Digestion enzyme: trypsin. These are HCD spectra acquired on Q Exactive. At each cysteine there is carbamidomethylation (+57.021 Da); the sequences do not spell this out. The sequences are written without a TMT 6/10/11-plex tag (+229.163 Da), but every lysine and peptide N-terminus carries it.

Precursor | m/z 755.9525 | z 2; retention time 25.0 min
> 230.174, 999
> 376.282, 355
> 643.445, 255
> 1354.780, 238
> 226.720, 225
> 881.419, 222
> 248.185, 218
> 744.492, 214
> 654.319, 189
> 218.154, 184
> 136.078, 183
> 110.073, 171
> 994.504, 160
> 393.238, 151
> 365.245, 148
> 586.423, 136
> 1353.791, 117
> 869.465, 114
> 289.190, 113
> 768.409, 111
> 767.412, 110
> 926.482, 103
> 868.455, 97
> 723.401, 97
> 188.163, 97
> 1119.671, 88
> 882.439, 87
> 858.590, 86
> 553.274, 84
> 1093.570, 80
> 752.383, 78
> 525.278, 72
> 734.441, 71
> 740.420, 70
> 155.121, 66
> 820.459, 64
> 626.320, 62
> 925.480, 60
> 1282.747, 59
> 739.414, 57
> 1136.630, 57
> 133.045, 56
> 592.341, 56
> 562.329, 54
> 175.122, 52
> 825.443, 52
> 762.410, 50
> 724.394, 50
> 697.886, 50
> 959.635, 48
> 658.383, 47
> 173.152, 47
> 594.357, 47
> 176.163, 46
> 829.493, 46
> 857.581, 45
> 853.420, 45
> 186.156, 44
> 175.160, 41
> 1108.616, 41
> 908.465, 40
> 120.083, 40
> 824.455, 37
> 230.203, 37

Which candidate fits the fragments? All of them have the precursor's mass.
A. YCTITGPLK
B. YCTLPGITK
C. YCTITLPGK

Answer: A, YCTITGPLK. Compare the matched b and y ions: 11 for A, 7 for B and 9 for C.

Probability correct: 0.99
Fragment ions:
m/z 133.045: imm(C(cam))
m/z 136.078: imm(Y)
m/z 230.174: tag ion
m/z 365.245: a1
m/z 376.282: y1
m/z 393.238: b1
m/z 525.278: a2
m/z 553.274: b2
m/z 586.423: y3
m/z 626.320: a3
m/z 643.445: y4
m/z 654.319: b3
m/z 739.414: a4
m/z 744.492: y5
m/z 767.412: b4
m/z 857.581: y6
m/z 868.455: b5
m/z 925.480: b6